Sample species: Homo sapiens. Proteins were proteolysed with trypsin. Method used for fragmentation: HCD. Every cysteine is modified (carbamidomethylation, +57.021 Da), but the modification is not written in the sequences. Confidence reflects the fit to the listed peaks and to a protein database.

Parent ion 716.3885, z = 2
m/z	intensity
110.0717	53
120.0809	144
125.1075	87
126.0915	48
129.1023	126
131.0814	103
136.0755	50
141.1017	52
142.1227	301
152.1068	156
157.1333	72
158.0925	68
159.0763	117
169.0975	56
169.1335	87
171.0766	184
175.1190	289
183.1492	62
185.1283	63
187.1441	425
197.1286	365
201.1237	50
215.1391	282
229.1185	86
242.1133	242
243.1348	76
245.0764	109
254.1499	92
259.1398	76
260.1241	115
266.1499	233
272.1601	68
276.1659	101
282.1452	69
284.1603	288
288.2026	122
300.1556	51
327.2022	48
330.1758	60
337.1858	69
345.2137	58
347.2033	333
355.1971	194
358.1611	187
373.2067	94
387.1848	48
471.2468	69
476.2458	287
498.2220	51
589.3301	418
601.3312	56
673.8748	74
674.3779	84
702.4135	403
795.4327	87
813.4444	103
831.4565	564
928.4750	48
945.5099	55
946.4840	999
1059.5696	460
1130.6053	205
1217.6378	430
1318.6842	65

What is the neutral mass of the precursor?
(m/z − 1.00728) × 2 = 1430.762 Da.

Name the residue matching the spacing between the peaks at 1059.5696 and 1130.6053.
The gap amounts to 71.0357; the matching residue is alanine (A) at residue mass 71.0371.

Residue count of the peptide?
Its length is 13 residues.

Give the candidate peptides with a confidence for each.
LTSALDELLQ(deam)ATR
Match confidence: secure
Next best: none in contention

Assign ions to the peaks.
131.0814 is int SA-CO; 157.1333 is int AL-CO; 158.0925 is y(1)-NH3+; 159.0763 is int SA; 175.1190 is y(1)+; 185.1283 is int AL; 187.1441 is a(2)+; 197.1286 is b(2)-H2O+; 201.1237 is int LD-CO; 215.1391 is b(2)+; 229.1185 is int LD; 242.1133 is int TSA-H2O; 243.1348 is int EL; 245.0764 is int DE; 254.1499 is int SAL-H2O; 259.1398 is y(2)-NH3+; 260.1241 is int TSA; 272.1601 is int SAL; 276.1659 is y(2)+; 284.1603 is b(3)-H2O+; 300.1556 is int ALD; 330.1758 is y(3)-NH3+; 345.2137 is a(4)+; 347.2033 is y(3)+; 355.1971 is b(4)-H2O+; 358.1611 is int LDE; 373.2067 is b(4)+; 387.1848 is int SALD; 471.2468 is int LDEL; 476.2458 is y(4)+; 589.3301 is y(5)+; 702.4135 is y(6)+; 813.4444 is y(7)-H2O+; 831.4565 is y(7)+; 928.4750 is y(8)-H2O+; 946.4840 is y(8)+; 1059.5696 is y(9)+; 1130.6053 is y(10)+; 1217.6378 is y(11)+; 1318.6842 is y(12)+